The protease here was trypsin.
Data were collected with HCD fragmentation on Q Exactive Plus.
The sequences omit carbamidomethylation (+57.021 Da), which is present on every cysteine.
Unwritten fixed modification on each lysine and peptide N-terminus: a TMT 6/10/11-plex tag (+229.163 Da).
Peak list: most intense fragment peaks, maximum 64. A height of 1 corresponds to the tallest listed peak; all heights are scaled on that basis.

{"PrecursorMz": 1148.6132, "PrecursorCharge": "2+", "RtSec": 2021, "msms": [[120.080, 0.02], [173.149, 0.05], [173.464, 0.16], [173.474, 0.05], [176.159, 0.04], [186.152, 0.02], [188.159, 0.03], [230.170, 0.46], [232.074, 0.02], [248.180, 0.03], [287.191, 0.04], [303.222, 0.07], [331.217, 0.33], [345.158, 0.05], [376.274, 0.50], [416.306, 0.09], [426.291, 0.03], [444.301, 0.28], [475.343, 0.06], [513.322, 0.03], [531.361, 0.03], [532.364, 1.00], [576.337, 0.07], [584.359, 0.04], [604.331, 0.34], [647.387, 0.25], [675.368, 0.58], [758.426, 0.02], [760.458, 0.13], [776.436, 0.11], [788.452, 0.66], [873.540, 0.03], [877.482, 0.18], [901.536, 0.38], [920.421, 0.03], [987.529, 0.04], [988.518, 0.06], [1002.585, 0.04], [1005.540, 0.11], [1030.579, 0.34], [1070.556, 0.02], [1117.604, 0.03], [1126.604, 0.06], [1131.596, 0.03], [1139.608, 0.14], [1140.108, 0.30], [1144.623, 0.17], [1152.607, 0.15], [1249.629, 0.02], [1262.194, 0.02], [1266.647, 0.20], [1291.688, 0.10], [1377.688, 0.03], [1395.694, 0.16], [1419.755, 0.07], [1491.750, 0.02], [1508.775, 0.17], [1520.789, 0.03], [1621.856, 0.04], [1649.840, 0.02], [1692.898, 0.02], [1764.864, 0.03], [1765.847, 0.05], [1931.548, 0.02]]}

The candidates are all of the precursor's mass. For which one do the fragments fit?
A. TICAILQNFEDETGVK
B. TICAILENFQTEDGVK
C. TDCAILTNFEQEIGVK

Option: B; peptide: TICAILENFQTEDGVK. b and y ions matched: 16 for A, 26 for B and 5 for C.

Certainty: 99%
Identified fragments: y1 376.274 | y2 475.343 | y3 532.364 | y4 647.387 | y5 776.436 | y6 877.482 | y7 1005.540 | y8 1152.607 | y9 1266.647 | y10 1395.694 | y11 1508.775 | y12 1621.856 | y13 1692.898 | b1 331.217 | b2 444.301 | b3 604.331 | b4 675.368 | b5 788.452 | b6 901.536 | b7 1030.579 | b8 1144.623 | b9 1291.688 | b10 1419.755 | b11 1520.789 | b12 1649.840 | b13 1764.864 | y5-H2O 758.426 | y7-H2O 987.529 | y7-NH3 988.518 | y9-NH3 1249.629 | y10-H2O 1377.688 | y11-NH3 1491.750 | b2-H2O 426.291 | b8-H2O 1126.604 | a1 303.222 | a2 416.306 | a3 576.337 | a5 760.458 | a6 873.540 | a7 1002.585 | precursor-H2O^2 1139.608 | precursor-NH3^2 1140.108 | CA internal 232.074 | ICA internal 345.158 | F immonium 120.080 | tag ion 230.170